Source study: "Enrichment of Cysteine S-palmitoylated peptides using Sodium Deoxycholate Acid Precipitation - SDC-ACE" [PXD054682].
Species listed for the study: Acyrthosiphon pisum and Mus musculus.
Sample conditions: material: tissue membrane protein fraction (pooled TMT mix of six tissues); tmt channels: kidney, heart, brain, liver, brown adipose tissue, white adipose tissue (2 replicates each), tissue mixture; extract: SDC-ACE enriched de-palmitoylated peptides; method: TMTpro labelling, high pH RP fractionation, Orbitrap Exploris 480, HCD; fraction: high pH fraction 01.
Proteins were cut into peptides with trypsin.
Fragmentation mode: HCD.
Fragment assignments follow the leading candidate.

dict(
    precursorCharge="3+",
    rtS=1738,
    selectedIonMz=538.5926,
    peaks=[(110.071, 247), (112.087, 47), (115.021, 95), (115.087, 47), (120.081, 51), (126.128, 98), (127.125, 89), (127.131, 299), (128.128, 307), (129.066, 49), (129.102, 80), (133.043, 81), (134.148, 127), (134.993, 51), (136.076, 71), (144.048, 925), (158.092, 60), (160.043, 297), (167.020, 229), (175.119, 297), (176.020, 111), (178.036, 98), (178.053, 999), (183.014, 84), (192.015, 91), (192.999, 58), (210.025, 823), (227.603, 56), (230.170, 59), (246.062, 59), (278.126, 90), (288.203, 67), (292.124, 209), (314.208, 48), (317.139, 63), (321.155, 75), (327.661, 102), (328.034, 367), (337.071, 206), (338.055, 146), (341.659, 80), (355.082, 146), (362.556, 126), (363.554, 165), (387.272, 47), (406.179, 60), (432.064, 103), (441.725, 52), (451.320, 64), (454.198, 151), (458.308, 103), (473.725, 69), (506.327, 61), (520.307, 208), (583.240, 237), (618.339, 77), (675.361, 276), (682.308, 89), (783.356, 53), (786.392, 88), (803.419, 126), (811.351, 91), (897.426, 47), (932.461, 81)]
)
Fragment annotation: 175.12 (y1), 288.20 (y2), 387.27 (y3), 458.31 (y4), 618.34 (y5), 675.36 (y6), 803.42 (y7), 932.46 (y8), 317.14 (b2), 454.20 (b3), 227.60 (b3++), 583.24 (b4), 292.12 (b4++), 682.31 (b5), 341.66 (b5++), 811.35 (b6), 406.18 (b6++), 158.09 (y1-NH3), 786.39 (y7-NH3), 133.04 (a1), 783.36 (a6), 110.07 (Imm-H), 112.09 (Imm-R-NH3)
Suggested sequence: C[Carbamidomethyl]RHEVEQGC[Carbamidomethyl]AVLR
Chance of being right: 99%
Other candidates: none found
Calculated mass: 1612.7562 Da
Mass error: -0.2 ppm
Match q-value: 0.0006
Source protein: Talin rod domain-containing protein 1 (Tlnrd1, Q9ERE8)
Position in protein: 156-168
Order taken from the database: C1-R2